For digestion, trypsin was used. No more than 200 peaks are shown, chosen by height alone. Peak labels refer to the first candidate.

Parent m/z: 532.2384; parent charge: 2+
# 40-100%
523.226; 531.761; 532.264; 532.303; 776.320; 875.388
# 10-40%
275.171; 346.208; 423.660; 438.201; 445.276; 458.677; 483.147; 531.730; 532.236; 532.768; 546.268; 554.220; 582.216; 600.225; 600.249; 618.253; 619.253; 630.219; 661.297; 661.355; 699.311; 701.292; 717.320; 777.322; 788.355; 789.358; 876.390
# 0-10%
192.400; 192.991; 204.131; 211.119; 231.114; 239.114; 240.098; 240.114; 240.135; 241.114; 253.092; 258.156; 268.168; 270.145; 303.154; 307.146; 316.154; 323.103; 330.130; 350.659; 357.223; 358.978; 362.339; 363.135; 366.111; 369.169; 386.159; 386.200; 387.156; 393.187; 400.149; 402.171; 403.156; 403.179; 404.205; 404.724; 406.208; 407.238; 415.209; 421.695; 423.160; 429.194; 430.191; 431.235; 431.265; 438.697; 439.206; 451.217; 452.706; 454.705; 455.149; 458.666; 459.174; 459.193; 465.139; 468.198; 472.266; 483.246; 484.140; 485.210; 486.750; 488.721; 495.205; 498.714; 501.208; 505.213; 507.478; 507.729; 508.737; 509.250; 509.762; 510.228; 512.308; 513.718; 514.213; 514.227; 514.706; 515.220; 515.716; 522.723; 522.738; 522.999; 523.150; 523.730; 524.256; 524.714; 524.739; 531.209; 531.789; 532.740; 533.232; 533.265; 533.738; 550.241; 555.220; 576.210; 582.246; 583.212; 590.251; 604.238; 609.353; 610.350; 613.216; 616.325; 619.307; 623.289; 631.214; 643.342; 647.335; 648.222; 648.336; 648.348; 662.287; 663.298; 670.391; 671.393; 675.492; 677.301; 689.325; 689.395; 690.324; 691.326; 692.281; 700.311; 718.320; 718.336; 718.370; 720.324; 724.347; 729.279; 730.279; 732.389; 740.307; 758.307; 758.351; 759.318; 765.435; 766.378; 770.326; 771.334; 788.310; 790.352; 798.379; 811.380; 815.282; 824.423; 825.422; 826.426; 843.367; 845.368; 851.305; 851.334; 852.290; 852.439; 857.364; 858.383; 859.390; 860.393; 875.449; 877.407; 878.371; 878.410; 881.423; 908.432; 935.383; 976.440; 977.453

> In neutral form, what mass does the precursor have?
It is 1062.462 Da, since (m/z − 1.00728) × 2 gives that value.

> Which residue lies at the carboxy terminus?
K = lysine.

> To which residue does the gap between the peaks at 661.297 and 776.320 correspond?
Observed difference: 115.023. Matching residue: aspartate (D). Residue mass: 115.027.

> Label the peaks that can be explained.
* 270.145 = b3-H2O
* 330.130 = internal VDD
* 403.179 = b4
* 429.194 = y7-H2O 2+
* 431.235 = y3
* 438.201 = y7 2+
* 459.193 = b8 2+
* 483.147 = internal DDDH
* 488.721 = y8 2+
* 523.226 = precursor-H2O 2+
* 523.730 = precursor-H2O 2+ isotope
* 532.236 = precursor 2+
* 532.740 = precursor 2+ isotope
* 546.268 = y4
* 661.297 = y5
* 758.307 = y6-H2O
* 776.320 = y6
* 777.322 = y6 isotope
* 857.364 = y7-H2O
* 875.388 = y7
* 876.390 = y7 isotope
* 976.440 = y8

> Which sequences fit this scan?
1. STVDDDHFK: 99%

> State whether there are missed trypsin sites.
No site was missed.

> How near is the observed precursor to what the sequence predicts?
Taking 532.2382 as the calculated m/z, the error equals +0.4 ppm.

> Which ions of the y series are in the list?
y3, y4, y5, y6, y7 and y8.